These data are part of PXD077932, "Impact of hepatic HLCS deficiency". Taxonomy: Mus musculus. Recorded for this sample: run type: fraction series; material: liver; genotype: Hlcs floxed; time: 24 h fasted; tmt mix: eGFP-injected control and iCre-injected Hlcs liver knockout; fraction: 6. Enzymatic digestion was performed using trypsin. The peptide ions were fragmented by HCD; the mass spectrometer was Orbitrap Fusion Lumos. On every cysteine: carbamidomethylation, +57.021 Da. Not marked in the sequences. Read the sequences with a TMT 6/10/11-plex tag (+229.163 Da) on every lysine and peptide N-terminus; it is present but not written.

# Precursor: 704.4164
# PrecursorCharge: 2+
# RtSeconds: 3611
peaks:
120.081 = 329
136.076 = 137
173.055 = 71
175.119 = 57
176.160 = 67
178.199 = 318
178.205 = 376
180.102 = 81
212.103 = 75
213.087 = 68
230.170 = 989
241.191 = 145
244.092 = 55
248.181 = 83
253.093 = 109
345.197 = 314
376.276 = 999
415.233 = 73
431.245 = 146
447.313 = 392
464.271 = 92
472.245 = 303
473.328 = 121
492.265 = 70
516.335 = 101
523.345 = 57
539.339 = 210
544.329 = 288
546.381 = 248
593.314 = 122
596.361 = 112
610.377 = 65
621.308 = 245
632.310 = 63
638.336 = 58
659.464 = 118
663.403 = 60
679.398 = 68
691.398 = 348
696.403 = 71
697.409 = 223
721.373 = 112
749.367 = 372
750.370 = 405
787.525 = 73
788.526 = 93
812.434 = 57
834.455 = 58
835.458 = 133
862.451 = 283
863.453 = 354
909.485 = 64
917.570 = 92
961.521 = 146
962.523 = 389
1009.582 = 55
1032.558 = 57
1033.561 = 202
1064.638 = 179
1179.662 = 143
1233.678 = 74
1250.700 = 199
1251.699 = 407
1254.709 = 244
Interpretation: DFEQLVAK - 99%
Mass error: +0.5 ppm; Explained intensity: 41%; Protein match: TBC1 domain family member 8B (Tbc1d8b, A3KGB4); Protein positions: 376-383; Observed mass: 1406.818 Da; Order not fixed by the main ion series: none
Identified fragments: y1 (376.276), y2 (447.313), y3 (546.381), y4 (659.464), y5 (787.525), b1 (345.197), b2 (492.265), b3 (621.308), b4 (749.367), b5 (862.451), b6 (961.521), b7 (1032.558), a2 (464.271), a3 (593.314), a4 (721.373), a5 (834.455), imm. F (120.081), tag ion (230.170)